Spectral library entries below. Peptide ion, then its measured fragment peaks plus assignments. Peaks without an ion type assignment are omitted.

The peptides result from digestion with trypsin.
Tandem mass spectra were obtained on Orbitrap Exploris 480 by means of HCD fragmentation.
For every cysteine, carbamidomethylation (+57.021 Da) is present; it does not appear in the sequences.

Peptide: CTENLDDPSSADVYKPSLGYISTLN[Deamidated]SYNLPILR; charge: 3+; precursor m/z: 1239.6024
133.043 107 a1+
136.075 134 Y immonium
175.119 182 y1+
234.090 100 a2+
244.075 70 b2-H2O+
262.085 180 b2+
292.165 98 YK internal
357.176 71 ENL internal
373.118 97 b3-H2O+
391.127 119 b3+
458.188 159 NLDD internal
498.339 329 y4+
505.170 184 b4+
518.261 70 PSLGY internal
590.258 83 a5+
601.229 150 b5-NH3+
611.425 119 y5+
618.253 251 b5+
725.465 98 y6+
733.280 82 b6+
831.279 90 b7-NH3+
848.306 162 b7+
975.559 171 y8+
1011.554 71 y18++
1012.054 141 y18++ isotope
1075.599 127 y19++
1090.601 271 y9+
1203.690 72 y10+
1206.663 101 y21++
1299.688 72 y23++
1304.730 134 y11+
1391.763 383 y12+
1426.740 97 y26-NH3++
1435.262 477 y26++
1435.756 999 y26++ isotope
1492.777 102 y27++
1504.834 158 y13+
1550.281 143 y28++
1550.783 315 y28++ isotope
1667.915 81 y14+
1724.911 155 y15+
2022.102 280 y18+
Estimated probability: 95%